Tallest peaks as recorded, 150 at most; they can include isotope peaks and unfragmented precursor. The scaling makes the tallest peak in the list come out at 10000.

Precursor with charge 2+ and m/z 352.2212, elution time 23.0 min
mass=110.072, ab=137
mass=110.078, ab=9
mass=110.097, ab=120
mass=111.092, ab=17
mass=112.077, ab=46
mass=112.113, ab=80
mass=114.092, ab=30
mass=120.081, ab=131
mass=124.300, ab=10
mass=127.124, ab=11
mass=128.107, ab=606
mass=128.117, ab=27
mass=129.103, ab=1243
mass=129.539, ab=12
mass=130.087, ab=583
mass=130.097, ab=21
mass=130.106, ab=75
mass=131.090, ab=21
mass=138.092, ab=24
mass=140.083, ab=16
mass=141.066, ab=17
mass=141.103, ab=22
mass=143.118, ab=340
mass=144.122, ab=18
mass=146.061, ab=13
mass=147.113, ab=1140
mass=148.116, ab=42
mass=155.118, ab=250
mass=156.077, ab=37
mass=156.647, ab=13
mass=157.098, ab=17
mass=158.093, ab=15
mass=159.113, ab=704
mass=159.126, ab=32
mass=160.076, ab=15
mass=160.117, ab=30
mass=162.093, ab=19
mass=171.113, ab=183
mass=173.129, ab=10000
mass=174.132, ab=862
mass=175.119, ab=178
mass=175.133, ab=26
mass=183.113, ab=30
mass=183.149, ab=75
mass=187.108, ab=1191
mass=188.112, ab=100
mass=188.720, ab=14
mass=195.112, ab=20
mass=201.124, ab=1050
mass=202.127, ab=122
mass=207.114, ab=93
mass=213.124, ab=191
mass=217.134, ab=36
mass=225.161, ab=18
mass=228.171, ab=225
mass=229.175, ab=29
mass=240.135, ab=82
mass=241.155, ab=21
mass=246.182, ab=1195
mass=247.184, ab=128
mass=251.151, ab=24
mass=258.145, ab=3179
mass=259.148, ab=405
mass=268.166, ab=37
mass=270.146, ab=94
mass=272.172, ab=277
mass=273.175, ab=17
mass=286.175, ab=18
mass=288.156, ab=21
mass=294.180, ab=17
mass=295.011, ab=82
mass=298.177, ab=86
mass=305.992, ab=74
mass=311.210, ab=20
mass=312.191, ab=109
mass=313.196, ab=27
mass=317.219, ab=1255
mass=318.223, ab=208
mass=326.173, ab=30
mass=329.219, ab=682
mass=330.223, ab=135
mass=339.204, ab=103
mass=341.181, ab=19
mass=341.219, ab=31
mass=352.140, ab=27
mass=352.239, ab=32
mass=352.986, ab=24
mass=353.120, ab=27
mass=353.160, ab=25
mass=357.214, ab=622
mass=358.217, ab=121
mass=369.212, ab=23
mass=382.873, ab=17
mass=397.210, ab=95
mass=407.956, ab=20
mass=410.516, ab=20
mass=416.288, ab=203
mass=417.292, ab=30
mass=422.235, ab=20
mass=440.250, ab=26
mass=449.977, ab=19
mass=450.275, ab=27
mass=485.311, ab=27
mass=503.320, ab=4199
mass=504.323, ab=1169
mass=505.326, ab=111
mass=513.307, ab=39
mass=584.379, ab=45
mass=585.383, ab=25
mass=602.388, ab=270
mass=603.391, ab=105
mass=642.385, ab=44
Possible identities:
1. TVSVAVK (0.99)
PTMs: none | Mass error: +0.4 ppm | Matched intensity: 87% | Bonds covered: 6 of 6 | Measured neutral mass: 702.428 Da | Stretches of unproven order: none
Fragment matches: 147.11: y1+, 246.18: y2+, 317.22: y3+, 416.29: y4+, 503.32: y5+, 602.39: y6+, 201.12: b2+, 288.16: b3+, 129.10: y1-H2O+, 130.09: y1-NH3+, 228.17: y2-H2O+, 485.31: y5-H2O+, 584.38: y6-H2O+, 183.11: b2-H2O+, 270.15: b3-H2O+, 369.21: b4-H2O+, 440.25: b5-H2O+, 173.13: a2+, 143.12: internal-VA-CO, 159.11: internal-VS-CO, 171.11: internal-VA, 187.11: internal-VS, 240.14: internal-SVA-H2O, 258.15: internal-SVA, 268.17: internal-VSV-H2O, 286.18: internal-VSV, 357.21: internal-VSVA, 131.09: y1-NH3+ 13C, 144.12: internal-VA-CO 13C, 148.12: y1+ 13C, 160.12: internal-VS-CO 13C, 174.13: a2+ 13C, 188.11: internal-VS 13C, 202.13: b2+ 13C, 229.18: y2-H2O+ 13C, 247.18: y2+ 13C, 259.15: internal-SVA 13C, 318.22: y3+ 13C, 358.22: internal-VSVA 13C, 417.29: y4+ 13C, 504.32: y5+ 13C, 505.33: y5+ 13C2, 585.38: y6-H2O+ 13C, 603.39: y6+ 13C

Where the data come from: The sample material stems from Homo sapiens. The protease used was trypsin. Fragmentation was carried out by HCD.